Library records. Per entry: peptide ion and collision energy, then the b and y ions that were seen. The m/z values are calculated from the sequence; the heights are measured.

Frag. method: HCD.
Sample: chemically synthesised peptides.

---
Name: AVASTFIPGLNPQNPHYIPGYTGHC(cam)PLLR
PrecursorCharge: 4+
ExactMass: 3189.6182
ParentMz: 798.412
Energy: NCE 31
x: [171.113,175.119,242.150,329.182,430.230,477.253,498.340,577.298,587.295,635.822,658.370,690.382,692.364,707.355,745.369,795.429,834.422,842.425,852.451,872.116,890.951,953.499,1060.528,1117.550,1173.583,1202.603,1251.129,1270.636,1383.720,1546.783,1780.895]
intensity: [30,10,19,4,3,3,14,10,3,51,12,4,10,13,3,7,53,4,14,10,18,15,45,13,11,6,28,100,13,7,3]
ann: ["b2","y1","b3","b4","b5","y8++","y4","b6","y10++","y11++","y5","b7","y12++","y18+++","y19+++","y6","y22+++","y14++","y7","y23+++","y15++","y8","y18++","y19++","y10","y21++","y22++","y11","y12","y13","y15"]

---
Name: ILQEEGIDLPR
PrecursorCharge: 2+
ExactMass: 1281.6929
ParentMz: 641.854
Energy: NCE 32
x: [175.119,227.175,272.172,355.234,385.256,400.219,484.277,500.283,528.770,585.312,613.367,670.388,799.431,898.452,928.473,1056.532,1169.616]
intensity: [6,36,39,20,55,1,6,52,9,7,11,80,60,2,100,77,12]
ann: ["y1","b2","y2","b3","y3","y7++","b4","y4","y9++","y10++","y5","y6","y7","b8","y8","y9","y10"]

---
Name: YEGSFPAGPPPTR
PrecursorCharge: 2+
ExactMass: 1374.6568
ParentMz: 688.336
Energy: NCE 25
x: [175.119,293.113,350.135,373.219,396.722,437.167,470.256,542.283,567.325,584.235,606.804,624.346,695.383,752.325,792.436,809.346,939.505,1026.537,1083.558,1212.601]
intensity: [2,18,8,3,16,7,8,4,16,11,2,15,6,2,100,3,10,3,19,1]
ann: ["y1","b2","b3","y3","y8++","b4","y9++","y11++","y5","b5","y12++","y6","y7","b7","y8","b8","y9","y10","y11","y12"]

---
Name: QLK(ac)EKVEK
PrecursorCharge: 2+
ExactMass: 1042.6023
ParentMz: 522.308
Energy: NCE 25
x: [147.113,242.150,276.155,375.224,401.737,412.255,449.256,458.279,503.319,541.298,632.361,669.393,768.461,802.467,897.504,915.551]
intensity: [73,44,38,26,24,16,31,26,32,11,51,3,16,100,39,17]
ann: ["y1","b2","y2","y3","y6++","b3","b7++","y7++","y4","b4","y5","b5","b6","y6","b7","y7"]

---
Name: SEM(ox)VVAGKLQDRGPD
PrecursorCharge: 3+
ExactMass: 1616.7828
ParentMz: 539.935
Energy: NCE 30
x: [134.045,217.082,231.098,288.119,364.117,400.698,444.220,463.186,464.746,493.257,528.775,559.247,562.254,578.309,627.844,687.306,701.361,800.390,985.506,1056.543,1155.612]
intensity: [16,31,8,2,24,3,6,11,5,27,67,8,3,100,57,16,59,21,7,8,3]
ann: ["y1","b2","y2","y3","b3","y7++","y4","b4","y8++","y9++","y10++","y5","b5","y11++","y12++","y6","y13++","y7","y9","y10","y11"]

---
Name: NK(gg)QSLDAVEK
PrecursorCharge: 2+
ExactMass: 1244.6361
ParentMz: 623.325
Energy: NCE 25
x: [147.113,276.155,357.188,375.224,446.261,485.247,561.288,566.304,572.279,674.372,685.363,761.404,800.390,871.427,889.463,970.495,1099.538,1131.600]
intensity: [11,21,64,8,17,24,16,84,4,13,6,62,8,14,100,16,9,2]
ann: ["y1","y2","b2","y3","y4","b3","y5","y9++","b4","y6","b5","y7","b6","b7","y8","b8","b9","y9"]

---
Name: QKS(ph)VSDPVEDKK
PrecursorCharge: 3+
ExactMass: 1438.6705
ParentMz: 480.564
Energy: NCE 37
x: [147.113,275.208,358.203,390.235,519.277,592.266,618.346,715.398]
intensity: [73,80,50,30,100,22,53,47]
ann: ["y1","y2","y6++","y3","y4","y10++","y5","y6"]

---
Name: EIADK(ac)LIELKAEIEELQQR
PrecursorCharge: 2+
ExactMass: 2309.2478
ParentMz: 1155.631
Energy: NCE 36
x: [175.119,243.134,431.236,544.320,599.304,622.336,673.363,712.388,802.405,915.489,1044.532,1115.569,1243.664,1356.748,1485.791,1598.875,1711.959]
intensity: [15,17,16,23,28,6,26,27,20,31,35,100,74,50,71,45,20]
ann: ["y1","b2","y3","y4","b5","y10++","y5","b6","y6","y7","y8","y9","y10","y11","y12","y13","y14"]

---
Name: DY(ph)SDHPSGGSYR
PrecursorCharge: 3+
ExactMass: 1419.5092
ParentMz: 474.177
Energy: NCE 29
x: [175.119,213.111,241.622,338.182,349.595,359.064,362.175,425.214,430.704,482.236,488.218,531.734,539.257,561.123,626.289,653.248,698.182,723.342]
intensity: [7,2,2,7,6,18,51,7,22,11,14,47,40,5,54,19,19,100]
ann: ["y1","y3++","y4++","y2","b5++","b2","y7++","y3","y8++","y4","y9++","y10++","y5","b4","y6","y11++","b5","y7"]